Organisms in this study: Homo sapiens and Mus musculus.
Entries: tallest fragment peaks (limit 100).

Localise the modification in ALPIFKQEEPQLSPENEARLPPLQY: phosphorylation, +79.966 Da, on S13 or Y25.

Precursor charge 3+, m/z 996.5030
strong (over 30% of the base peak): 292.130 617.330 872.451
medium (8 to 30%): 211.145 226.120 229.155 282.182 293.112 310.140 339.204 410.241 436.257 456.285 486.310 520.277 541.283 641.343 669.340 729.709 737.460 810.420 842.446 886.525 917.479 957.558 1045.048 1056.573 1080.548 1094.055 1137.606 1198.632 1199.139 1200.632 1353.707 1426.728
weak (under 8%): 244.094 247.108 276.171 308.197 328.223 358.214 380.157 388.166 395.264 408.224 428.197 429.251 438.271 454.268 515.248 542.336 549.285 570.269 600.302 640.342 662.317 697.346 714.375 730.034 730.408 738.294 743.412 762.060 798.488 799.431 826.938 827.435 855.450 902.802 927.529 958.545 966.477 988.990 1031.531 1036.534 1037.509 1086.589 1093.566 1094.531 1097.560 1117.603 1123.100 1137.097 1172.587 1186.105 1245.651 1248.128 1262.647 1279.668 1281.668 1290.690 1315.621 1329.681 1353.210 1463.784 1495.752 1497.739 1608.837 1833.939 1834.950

The site is S13: ALPIFKQEEPQLS[Phospho]PENEARLPPLQY. Supporting ion data: y2 at 310.140, y5 at 617.330 and y12 at 1426.728. Fit: S13, not Y25.

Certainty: near certain, 99%
Assigned peaks: y5 = 617.330 | y2-18 = 292.130 | y2-17 = 293.112 | b9 = 1056.573 | PPLQ internal = 436.257 | LP internal = 211.145 | y12 = 1426.728 | b3 = 282.182 | y2 = 310.140 | y8 = 957.558 | y10 = 1200.632 | PQL internal = 339.204 | y4 = 520.277 | y23-98^2 M+1 = 1353.707 | b20-98^2 M+1 = 1137.606 | y16-98^2 = 917.479 | PIFK internal = 486.310 | b19-98^2 = 1080.548 | PQ internal = 226.120 | b11^2 = 641.343 | y7 = 886.525 | PIFKQE internal = 743.412 | y9 = 1086.589 | b8 = 927.529 | y21-98^2 = 1248.128 | y13-98 = 1495.752 | b13-98 = 1463.784 | PIF internal = 358.214 | LPP internal = 308.197 | y6 = 730.408 | b5 = 542.336 | b7 = 798.488 | y11 = 1329.681 | FK internal = 276.171 | y16-98 M+1 = 1834.950 | b20^2 = 1186.105 | b23-98^2 = 1290.690 | y5-17 = 600.302 | y8 M+1 = 958.545 | b4 = 395.264 | y23-98^2 = 1353.210 | b11 = 1281.668 | b20-98^2 = 1137.097 | y16^2 = 966.477 | y14-98 = 1608.837 | EN internal = 244.094 | y16-98 = 1833.939 | KQEE internal = 515.248